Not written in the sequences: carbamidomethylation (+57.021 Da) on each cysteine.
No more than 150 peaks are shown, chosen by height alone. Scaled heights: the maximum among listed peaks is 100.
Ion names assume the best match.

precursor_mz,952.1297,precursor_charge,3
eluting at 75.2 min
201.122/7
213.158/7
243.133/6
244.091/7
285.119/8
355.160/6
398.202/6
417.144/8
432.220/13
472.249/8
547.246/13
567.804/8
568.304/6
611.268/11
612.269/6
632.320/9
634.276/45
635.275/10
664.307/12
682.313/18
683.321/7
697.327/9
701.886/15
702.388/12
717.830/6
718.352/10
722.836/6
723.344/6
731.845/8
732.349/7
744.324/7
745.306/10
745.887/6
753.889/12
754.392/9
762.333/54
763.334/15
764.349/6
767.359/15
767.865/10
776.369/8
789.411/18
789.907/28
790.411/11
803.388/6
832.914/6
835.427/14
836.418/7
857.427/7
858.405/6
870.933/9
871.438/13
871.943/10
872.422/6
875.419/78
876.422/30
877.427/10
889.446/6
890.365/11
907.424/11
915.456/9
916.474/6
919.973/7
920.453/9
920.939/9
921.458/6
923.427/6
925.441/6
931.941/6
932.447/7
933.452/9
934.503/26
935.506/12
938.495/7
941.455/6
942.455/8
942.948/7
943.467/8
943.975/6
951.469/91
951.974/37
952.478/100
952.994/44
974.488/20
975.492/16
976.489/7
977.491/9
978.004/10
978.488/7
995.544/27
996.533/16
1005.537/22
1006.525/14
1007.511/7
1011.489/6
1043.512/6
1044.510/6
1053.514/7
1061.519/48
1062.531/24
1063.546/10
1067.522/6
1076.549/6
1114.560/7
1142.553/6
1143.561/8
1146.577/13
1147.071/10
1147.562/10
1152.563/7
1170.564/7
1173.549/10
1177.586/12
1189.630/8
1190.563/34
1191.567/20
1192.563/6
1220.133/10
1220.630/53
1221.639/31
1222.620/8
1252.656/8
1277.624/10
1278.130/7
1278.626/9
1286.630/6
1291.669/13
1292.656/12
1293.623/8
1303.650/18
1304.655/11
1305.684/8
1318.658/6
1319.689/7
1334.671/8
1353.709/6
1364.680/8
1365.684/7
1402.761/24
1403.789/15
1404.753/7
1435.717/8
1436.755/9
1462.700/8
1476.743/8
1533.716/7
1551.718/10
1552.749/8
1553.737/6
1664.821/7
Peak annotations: 432.220 y3; 547.246 y4; 634.276 y5; 762.333 y6; 875.419 y7; 974.488 y8; 1061.519 y9; 1190.563 y10; 1303.650 y11; 213.158 b2; 835.427 b7; 934.503 b8; 1005.537 b9; 1177.586 b11; 697.327 b13²⁺; 1551.718 b15; 776.369 b15²⁺; 1664.821 b16; 832.914 b16²⁺; 744.324 y6-H2O; 745.306 y6-NH3; 858.405 y7-NH3; 1043.512 y9-H2O; 1173.549 y10-NH3; 1286.630 y11-NH3; 722.836 y13-NH3²⁺; 916.474 b8-H2O; 1462.700 b14-H2O; 731.845 b14-H2O²⁺; 1533.716 b15-H2O; 767.359 b15-H2O²⁺; 931.941 b18-H2O²⁺; 932.447 b18-NH3²⁺; 243.133 internal LE; 244.091 internal DQ; 635.275 y5 13C; 723.344 y13-NH3²⁺ 13C; 732.349 b14-H2O²⁺ 13C; 763.334 y6 13C; 767.865 b15-H2O²⁺ 13C; 876.422 y7 13C; 877.427 y7 13C2; 935.506 b8 13C; 975.492 y8 13C; 976.489 y8 13C2; 1044.510 y9-H2O 13C; 1062.531 y9 13C; 1191.567 y10 13C; 1192.563 y10 13C2; 1304.655 y11 13C
Peptide: VLHVEQEVAGDDTSALESVLQSDQER [confident, 99%]
Calculated mass: 2853.3628 Da
Precursor mass error: +1.6 ppm
Share of listed intensity explained: 38%
Bonds covered: 15 of 25
From protein: ABC transporter domain-containing protein (100122015, A0A7M7LMD1)
Taxon: Nasonia vitripennis
Order not fixed by the main ion series: V1-L2, H3-E7, G10-D11, D12-T13, S14-A15, Q24-R26

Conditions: Sample origin: Nasonia vitripennis. enzyme=trypsin. The measurements were made on Q Exactive HF.